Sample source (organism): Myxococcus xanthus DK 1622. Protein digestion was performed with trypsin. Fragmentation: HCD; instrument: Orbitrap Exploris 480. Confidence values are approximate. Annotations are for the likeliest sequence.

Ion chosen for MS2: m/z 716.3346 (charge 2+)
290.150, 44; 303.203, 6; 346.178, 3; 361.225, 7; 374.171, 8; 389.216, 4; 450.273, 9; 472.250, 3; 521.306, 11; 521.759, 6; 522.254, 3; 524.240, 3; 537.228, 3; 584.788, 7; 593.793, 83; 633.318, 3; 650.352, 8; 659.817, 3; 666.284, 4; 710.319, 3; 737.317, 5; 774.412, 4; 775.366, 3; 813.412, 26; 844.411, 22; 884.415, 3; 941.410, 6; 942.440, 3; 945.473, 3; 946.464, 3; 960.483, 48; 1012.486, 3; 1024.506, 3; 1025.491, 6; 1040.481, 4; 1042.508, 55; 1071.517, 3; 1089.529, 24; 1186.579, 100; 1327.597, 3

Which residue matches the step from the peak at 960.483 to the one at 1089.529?
Observed difference: 129.046. Matching residue: glutamate (E). Residue mass: 129.043.

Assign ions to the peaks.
{"y3": 303.203, "y4": 450.273, "y5": 521.306, "y6": 650.352, "y7": 813.412, "y8": 960.483, "y9": 1089.529, "y10": 1186.579, "y10^2": 593.793, "y6-NH3": 633.318, "y9-H2O": 1071.517, "y10-H2O^2": 584.788, "int PEF": 374.171, "int PEFYEA": 737.317}

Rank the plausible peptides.
NMPEFYEAFGVK (confidence 0.99)
Looks chimeric with: AAFVPTPNNWWK, 2+, precursor 715.87. Ions: b3 290.150, b4 389.216, y6 844.411, y8 1042.508